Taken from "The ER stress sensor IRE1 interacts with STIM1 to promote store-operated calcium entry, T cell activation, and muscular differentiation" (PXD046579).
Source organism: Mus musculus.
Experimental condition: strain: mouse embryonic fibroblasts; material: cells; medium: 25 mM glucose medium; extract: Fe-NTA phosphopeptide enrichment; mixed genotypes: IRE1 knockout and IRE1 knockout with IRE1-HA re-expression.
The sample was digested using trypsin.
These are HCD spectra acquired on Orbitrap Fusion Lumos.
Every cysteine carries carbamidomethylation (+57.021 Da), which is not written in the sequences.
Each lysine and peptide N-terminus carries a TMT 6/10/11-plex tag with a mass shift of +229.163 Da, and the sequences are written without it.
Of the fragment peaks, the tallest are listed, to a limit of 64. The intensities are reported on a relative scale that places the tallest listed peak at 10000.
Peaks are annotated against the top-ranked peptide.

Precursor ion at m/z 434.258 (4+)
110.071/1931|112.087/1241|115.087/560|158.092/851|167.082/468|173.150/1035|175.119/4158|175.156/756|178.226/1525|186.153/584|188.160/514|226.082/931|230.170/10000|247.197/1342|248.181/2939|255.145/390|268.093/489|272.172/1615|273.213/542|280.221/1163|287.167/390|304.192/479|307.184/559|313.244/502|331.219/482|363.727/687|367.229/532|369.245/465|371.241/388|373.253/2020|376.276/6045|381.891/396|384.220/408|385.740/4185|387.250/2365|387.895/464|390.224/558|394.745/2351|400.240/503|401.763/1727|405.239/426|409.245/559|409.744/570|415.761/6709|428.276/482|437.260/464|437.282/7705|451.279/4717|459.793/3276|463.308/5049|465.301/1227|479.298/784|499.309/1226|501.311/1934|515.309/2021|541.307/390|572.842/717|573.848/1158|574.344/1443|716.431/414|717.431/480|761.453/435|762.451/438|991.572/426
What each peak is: y1 +K at 376.276; y2 +S at 463.308; b3^2 +KGE at 387.250; b4^2 +G at 415.761; b5^2 +A at 451.279; b6^2 +Q at 515.309; y3-NH3 at 574.344; intact tag at 230.170
Sequence: KGEGAQNQSK - very high, 99%
Modified residues: only the fixed ones | Explained intensity: 38% | Bonds covered: 6 of 9 | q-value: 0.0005 | Source protein: Ribosome-binding protein 1 (Rrbp1, Q99PL5) | Organism: Mus musculus | Order taken from the database: K1-E3, N7-Q8